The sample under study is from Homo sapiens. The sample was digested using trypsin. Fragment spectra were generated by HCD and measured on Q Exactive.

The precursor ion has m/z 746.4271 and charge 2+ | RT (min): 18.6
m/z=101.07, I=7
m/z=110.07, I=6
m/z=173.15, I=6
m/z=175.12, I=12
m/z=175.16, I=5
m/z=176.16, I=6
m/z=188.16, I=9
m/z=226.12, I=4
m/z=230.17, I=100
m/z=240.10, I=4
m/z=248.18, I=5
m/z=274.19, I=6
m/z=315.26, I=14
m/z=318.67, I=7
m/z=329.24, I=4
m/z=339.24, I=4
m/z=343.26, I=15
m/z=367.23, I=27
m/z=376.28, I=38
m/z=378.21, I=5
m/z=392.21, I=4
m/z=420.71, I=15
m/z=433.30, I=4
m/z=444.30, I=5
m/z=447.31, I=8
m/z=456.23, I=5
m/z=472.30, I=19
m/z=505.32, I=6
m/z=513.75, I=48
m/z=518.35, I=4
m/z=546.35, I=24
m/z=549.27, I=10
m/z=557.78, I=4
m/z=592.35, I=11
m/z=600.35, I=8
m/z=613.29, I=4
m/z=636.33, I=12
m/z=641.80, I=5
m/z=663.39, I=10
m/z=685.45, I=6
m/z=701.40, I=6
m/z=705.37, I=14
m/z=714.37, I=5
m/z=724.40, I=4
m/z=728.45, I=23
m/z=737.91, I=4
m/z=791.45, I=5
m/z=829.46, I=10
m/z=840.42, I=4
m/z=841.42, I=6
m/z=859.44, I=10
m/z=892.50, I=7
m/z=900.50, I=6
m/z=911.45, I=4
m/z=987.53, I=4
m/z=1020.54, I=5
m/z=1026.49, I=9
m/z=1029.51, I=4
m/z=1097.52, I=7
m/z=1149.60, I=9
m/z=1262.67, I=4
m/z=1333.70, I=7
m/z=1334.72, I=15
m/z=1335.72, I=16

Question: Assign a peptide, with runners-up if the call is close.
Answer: (tmt)-IEQTQASEK(tmt) (prob. 0.99)

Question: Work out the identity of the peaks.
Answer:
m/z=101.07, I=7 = imm Q
m/z=110.07, I=6 = none
m/z=173.15, I=6 = none
m/z=175.12, I=12 = none
m/z=175.16, I=5 = none
m/z=176.16, I=6 = none
m/z=188.16, I=9 = none
m/z=226.12, I=4 = none
m/z=230.17, I=100 = cleaved tag
m/z=240.10, I=4 = none
m/z=248.18, I=5 = none
m/z=274.19, I=6 = none
m/z=315.26, I=14 = a1+
m/z=318.67, I=7 = none
m/z=329.24, I=4 = none
m/z=339.24, I=4 = none
m/z=343.26, I=15 = b1+
m/z=367.23, I=27 = none
m/z=376.28, I=38 = y1+
m/z=378.21, I=5 = none
m/z=392.21, I=4 = none
m/z=420.71, I=15 = none
m/z=433.30, I=4 = none
m/z=444.30, I=5 = a2+
m/z=447.31, I=8 = none
m/z=456.23, I=5 = none
m/z=472.30, I=19 = b2+
m/z=505.32, I=6 = y2+
m/z=513.75, I=48 = none
m/z=518.35, I=4 = none
m/z=546.35, I=24 = none
m/z=549.27, I=10 = none
m/z=557.78, I=4 = none
m/z=592.35, I=11 = y3+
m/z=600.35, I=8 = b3+
m/z=613.29, I=4 = none
m/z=636.33, I=12 = none
m/z=641.80, I=5 = none
m/z=663.39, I=10 = y4+
m/z=685.45, I=6 = none
m/z=701.40, I=6 = b4+
m/z=705.37, I=14 = none
m/z=714.37, I=5 = none
m/z=724.40, I=4 = none
m/z=728.45, I=23 = none
m/z=737.91, I=4 = parent-NH3++
m/z=791.45, I=5 = y5+
m/z=829.46, I=10 = b5+
m/z=840.42, I=4 = none
m/z=841.42, I=6 = none
m/z=859.44, I=10 = none
m/z=892.50, I=7 = y6+
m/z=900.50, I=6 = b6+
m/z=911.45, I=4 = none
m/z=987.53, I=4 = b7+
m/z=1020.54, I=5 = y7+
m/z=1026.49, I=9 = none
m/z=1029.51, I=4 = none
m/z=1097.52, I=7 = none
m/z=1149.60, I=9 = y8+
m/z=1262.67, I=4 = none
m/z=1333.70, I=7 = none
m/z=1334.72, I=15 = none
m/z=1335.72, I=16 = none

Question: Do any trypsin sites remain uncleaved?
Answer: No missed sites.

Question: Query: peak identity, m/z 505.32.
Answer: The peak at m/z 505.32 belongs to y2+, i.e. the last 2 residues (EK), charge 1+.